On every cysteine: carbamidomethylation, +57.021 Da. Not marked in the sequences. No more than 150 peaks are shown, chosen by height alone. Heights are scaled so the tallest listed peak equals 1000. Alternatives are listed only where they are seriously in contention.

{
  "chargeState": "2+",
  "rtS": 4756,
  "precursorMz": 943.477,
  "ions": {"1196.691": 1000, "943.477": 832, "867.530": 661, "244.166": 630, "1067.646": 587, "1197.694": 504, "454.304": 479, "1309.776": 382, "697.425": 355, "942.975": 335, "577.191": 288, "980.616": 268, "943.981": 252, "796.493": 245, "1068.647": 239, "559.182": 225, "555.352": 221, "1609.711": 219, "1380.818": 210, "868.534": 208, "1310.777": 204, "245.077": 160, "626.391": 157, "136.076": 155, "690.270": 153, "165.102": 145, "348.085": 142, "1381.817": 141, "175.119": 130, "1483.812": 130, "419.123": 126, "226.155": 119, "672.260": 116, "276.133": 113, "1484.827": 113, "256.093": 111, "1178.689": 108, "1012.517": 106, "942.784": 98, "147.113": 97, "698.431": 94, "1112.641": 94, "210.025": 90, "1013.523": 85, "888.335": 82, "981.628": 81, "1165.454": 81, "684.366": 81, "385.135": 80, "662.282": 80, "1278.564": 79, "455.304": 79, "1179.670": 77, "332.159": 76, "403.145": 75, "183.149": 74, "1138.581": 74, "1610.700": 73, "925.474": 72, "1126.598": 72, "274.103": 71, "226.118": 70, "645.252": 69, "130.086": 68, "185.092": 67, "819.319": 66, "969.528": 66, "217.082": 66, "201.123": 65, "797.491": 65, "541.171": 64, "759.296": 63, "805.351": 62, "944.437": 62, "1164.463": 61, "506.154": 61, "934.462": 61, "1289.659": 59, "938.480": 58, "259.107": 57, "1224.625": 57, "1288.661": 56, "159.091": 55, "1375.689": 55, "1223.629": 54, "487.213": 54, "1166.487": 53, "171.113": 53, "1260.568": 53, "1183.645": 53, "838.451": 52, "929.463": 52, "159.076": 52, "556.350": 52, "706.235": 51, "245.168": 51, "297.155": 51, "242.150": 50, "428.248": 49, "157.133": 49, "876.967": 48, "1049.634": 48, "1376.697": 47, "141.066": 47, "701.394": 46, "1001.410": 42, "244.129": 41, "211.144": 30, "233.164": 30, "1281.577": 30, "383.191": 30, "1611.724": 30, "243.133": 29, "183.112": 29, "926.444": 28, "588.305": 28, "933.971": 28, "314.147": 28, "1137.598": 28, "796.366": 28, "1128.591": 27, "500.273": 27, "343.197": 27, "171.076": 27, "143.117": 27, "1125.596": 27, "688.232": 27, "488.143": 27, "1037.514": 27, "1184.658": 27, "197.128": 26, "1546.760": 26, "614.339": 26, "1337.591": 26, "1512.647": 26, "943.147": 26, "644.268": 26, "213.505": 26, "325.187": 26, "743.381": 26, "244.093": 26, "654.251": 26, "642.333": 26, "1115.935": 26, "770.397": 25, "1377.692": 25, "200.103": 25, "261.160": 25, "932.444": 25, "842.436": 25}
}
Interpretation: TDECAIESIAVAATPIPK - high, 99%
Chemical formula: C81H136N20O29S
Calculated monoisotopic mass: 1884.9503 Da
Share of listed intensity explained: 64%
Protein match: Dipeptidyl peptidase 1 (CTSC, P53634)
Position in protein: 445-462
Species: Homo sapiens
Residues whose order the peaks leave open: T1-D2, E3-C4, P15-I16
Fragment matches:
- 130.086: y1-17
- 143.117: internal-AV-28
- 147.113: y1
- 171.113: internal-AV
- 183.112: internal-SI-18
- 183.149: internal-PI-28
- 201.123: internal-SI
- 211.144: internal-PI
- 217.082: b2
- 226.118: internal-AAT-18
- 226.155: y2-18
- 242.150: internal-AVA
- 243.133: internal-IE
- 244.129: internal-AAT
- 244.166: y2
- 245.077: internal-DE
- 245.168: y2 13C
- 343.197: internal-VAAT
- 454.304: y4
- 455.304: y4 13C
- 488.143: b4-18
- 506.154: b4
- 555.352: y5
- 556.350: y5 13C
- 559.182: b5-18
- 577.191: b5
- 626.391: y6
- 662.282: a6
- 672.260: b6-18
- 690.270: b6
- 697.425: y7
- 698.431: y7 13C
- 796.493: y8
- 797.491: y8 13C
- 819.319: b7
- 867.530: y9
- 868.534: y9 13C
- 888.335: b8-18
- 943.477: p^2
- 943.981: p^2 13C
- 980.616: y10
- 1049.634: y11-18
- 1067.646: y11
- 1068.647: y11 13C
- 1178.689: y12-18
- 1179.670: y12-17
- 1196.691: y12
- 1197.694: y12 13C
- 1260.568: b12
- 1309.776: y13
- 1310.777: y13 13C
- 1380.818: y14
- 1381.817: y14 13C

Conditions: Species: Homo sapiens. Sample details: material: lung tissue; clinical group: lung adenocarcinoma tumor; method: nanoLC-MS/MS, Q Exactive Plus, data-dependent, label-free. Ion dissociation was performed by HCD.